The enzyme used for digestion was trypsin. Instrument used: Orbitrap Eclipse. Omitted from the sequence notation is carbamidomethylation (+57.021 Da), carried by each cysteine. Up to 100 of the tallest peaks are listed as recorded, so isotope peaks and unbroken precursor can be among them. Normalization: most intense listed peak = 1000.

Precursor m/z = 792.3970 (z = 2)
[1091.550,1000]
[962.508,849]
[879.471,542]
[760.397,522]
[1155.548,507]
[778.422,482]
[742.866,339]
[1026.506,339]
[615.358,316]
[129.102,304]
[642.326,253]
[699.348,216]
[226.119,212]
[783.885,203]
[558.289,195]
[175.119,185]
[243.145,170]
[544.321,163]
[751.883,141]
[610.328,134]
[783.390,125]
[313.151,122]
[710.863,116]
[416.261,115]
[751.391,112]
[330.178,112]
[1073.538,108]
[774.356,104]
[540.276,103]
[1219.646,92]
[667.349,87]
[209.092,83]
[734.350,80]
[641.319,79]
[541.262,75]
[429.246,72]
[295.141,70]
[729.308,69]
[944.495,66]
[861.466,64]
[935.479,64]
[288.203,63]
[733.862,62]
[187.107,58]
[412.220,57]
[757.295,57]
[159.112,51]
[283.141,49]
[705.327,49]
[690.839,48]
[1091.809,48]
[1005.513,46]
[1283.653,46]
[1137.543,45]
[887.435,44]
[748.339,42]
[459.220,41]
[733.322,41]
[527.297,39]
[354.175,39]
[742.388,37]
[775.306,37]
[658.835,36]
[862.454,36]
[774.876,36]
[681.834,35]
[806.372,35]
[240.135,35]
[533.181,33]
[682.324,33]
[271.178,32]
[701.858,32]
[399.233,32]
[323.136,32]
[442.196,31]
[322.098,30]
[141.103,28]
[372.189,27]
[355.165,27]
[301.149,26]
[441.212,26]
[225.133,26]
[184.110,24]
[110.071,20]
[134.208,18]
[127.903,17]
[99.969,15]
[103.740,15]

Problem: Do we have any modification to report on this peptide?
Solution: Yes, the following: oxidation on M6.

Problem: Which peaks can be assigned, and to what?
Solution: 1091.550: y9-CH4SO | 962.508: y8-CH4SO | 879.471: y7 | 760.397: p-CH4SO++ | 1155.548: y9 | 778.422: y6 | 742.866: y12++ | 1026.506: y8 | 615.358: y5 | 642.326: y10++ | 699.348: y11++ | 783.885: p-NH3++ | 558.289: b5 | 175.119: y1 | 243.145: int. NK | 544.321: y4 | 610.328: y10-CH4SO++ | 783.390: p-H2O++ | 710.863: y12-CH4SO++ | 416.261: y3 | 330.178: int. SNK | 540.276: b5-H2O | 1219.646: y10-CH4SO | 667.349: y11-CH4SO++ | 734.350: y12-NH3++ | 541.262: b5-NH3 | 429.246: b4 | 861.466: y7-H2O | 288.203: y2 | 733.862: y12-H2O++ | 187.107: b2 | 412.220: b4-NH3 | 159.112: a2 | 283.141: b3-H2O | 705.327: b6 | 690.839: y11-NH3++ | 1283.653: y10 | 1137.543: y9-H2O | 459.220: int. SNKE | 527.297: y4-NH3 | 354.175: int. NKE-H2O | 806.372: b7 | 271.178: y2-NH3 | 399.233: y3-NH3 | 372.189: int. NKE | 301.149: b3

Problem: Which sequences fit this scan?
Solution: VSNKEM(ox)TYAQQLR, probability 0.99

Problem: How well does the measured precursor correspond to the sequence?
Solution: A theoretical m/z of 792.3959 puts the error at +1.3 ppm.

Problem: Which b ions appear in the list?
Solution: b2, b3, b4, b5, b6 and b7.